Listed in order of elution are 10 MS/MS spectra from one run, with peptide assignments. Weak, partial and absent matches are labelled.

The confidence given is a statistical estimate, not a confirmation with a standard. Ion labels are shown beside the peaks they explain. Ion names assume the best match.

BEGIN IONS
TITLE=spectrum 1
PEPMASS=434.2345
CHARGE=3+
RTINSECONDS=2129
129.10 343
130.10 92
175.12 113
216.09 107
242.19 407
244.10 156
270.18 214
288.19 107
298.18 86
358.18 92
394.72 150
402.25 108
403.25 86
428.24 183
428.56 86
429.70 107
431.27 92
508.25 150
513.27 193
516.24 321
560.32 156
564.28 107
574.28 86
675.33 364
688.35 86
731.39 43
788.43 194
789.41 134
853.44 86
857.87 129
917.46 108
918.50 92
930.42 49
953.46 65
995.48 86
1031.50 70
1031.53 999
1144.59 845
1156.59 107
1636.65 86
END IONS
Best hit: none found

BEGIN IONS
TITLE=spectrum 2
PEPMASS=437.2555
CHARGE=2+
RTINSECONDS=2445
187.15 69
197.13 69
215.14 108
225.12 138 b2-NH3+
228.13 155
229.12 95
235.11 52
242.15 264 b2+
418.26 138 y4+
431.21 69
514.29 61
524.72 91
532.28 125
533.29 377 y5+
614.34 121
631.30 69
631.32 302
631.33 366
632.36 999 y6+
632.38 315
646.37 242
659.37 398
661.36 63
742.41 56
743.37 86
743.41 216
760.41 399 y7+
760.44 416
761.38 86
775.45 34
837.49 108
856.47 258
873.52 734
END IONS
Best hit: IQVDAISK [strong]
Precursor error: -0.3 ppm | Taxon: Fasciola hepatica

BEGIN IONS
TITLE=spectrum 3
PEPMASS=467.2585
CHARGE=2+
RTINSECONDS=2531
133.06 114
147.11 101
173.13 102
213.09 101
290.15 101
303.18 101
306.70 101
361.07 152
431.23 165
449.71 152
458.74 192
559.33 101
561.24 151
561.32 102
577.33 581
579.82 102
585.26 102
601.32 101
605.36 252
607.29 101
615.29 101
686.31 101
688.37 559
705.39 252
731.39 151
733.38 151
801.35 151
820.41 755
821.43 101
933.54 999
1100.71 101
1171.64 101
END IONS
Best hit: unknown

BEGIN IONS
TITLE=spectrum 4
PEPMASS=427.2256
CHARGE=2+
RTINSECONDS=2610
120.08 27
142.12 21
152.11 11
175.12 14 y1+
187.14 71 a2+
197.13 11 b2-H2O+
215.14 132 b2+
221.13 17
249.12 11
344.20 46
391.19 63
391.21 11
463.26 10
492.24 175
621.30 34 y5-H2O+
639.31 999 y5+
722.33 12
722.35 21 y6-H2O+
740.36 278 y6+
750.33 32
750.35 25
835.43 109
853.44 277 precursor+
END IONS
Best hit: LTDVYSR [moderate]

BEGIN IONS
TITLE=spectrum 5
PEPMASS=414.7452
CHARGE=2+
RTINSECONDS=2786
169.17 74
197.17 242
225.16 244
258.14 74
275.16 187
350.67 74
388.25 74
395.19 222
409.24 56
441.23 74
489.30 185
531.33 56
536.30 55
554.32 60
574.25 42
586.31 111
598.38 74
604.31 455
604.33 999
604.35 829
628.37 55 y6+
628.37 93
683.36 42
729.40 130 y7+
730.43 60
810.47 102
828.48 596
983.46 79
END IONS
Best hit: VTPISSPK [moderate]

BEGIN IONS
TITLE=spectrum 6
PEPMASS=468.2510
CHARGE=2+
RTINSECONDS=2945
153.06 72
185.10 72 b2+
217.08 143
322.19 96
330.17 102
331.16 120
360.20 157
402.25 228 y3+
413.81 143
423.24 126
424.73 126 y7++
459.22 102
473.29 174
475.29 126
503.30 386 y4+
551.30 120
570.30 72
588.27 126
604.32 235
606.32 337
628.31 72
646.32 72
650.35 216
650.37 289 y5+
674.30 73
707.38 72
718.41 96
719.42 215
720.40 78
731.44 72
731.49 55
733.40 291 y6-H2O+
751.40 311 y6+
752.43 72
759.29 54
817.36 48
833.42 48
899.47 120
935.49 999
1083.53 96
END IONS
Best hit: SPTFTNLR [strong]
Precursor error: +0.2 ppm | Taxon: Fasciola hepatica

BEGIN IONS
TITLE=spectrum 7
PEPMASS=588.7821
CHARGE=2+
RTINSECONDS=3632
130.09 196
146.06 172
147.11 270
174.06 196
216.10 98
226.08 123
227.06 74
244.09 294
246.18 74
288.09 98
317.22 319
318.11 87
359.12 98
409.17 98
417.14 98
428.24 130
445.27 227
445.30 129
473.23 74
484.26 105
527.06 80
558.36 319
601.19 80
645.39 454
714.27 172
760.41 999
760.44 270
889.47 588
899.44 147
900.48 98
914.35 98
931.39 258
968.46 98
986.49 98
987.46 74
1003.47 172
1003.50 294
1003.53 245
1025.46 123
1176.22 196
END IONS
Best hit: unidentified

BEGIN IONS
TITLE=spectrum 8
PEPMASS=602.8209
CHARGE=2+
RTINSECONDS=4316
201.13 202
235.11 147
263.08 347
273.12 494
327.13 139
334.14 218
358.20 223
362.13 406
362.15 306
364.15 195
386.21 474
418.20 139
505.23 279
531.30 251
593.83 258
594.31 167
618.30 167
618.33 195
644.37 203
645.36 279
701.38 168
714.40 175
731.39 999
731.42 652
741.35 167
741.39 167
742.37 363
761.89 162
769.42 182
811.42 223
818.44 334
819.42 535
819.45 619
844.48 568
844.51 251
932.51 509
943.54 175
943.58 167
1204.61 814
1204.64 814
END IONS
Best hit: unassigned

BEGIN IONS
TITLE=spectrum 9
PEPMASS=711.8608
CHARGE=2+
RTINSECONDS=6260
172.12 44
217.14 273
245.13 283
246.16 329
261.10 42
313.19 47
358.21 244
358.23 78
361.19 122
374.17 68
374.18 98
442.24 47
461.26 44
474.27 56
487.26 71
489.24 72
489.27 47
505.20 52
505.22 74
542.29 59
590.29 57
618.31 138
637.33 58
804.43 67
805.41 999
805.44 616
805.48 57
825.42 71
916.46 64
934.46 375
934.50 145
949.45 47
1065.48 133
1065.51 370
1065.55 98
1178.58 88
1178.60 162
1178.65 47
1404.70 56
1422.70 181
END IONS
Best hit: unidentified

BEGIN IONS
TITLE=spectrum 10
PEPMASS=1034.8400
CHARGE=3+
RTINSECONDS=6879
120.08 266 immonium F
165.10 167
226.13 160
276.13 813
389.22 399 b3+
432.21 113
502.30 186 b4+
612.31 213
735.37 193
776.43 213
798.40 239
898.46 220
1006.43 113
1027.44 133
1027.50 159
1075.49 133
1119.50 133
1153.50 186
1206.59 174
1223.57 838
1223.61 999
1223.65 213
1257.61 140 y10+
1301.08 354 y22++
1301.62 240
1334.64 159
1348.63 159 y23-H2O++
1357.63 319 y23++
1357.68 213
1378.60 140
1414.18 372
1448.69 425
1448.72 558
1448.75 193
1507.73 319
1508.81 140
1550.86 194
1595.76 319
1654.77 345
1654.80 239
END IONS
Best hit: LKM[Oxidation]LQFVDHHPPNSNAC[Carbamidomethyl]STKTWTAFR [weak]

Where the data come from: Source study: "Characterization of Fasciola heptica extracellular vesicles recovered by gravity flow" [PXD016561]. This sample is of Fasciola hepatica origin. The digestion used trypsin.